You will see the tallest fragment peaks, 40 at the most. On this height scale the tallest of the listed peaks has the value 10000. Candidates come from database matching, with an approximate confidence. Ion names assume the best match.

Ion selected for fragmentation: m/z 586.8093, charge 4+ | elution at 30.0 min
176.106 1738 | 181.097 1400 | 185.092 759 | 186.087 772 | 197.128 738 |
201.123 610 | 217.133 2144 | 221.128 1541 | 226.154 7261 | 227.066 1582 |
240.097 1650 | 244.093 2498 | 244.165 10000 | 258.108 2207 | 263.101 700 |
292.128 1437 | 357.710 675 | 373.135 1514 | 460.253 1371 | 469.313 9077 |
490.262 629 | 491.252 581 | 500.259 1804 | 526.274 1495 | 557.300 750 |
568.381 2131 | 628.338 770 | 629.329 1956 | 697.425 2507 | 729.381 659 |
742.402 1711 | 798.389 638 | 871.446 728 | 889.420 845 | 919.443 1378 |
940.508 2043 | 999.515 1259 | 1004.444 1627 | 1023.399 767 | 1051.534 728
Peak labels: y_2 at 244.165 | y_4 at 469.313 | y_5 at 568.381 | y_6 at 697.425 | y_8 at 940.508 | b_5 at 629.329 | b_6 at 742.402 | b_7 at 871.446 | b_8 at 999.515 | b_8(2+) at 500.259 | y_2-18 at 226.154 | y_9-17 at 1051.534 | y_9-17(2+) at 526.274 | b_8-18(2+) at 491.252 | internal VP at 197.128 | internal EQ-18 at 240.097 | internal NE at 244.093 | internal EQ at 258.108 | internal YQ at 292.128 | internal NEE at 373.135
Candidate sequences:
1) KKNEELEQLYQDQEVPKPK isolated at M+1 0.90
Modifications: none | Monoisotopic mass: 2342.2118 Da | Share of listed intensity explained: 71% | Bonds covered: 9 of 18 | Species: Homo sapiens | Measured neutral mass: 2343.208 Da (M+1 peak)

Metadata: Organism(s): Homo sapiens. Experimental condition: clinical group: rheumatoid arthritis; material: CD19+ B cells; treatment: tocilizumab; time: 4 months; method: LC-MS/MS Q Exactive. The proteins had been digested by trypsin. Method used for fragmentation: HCD.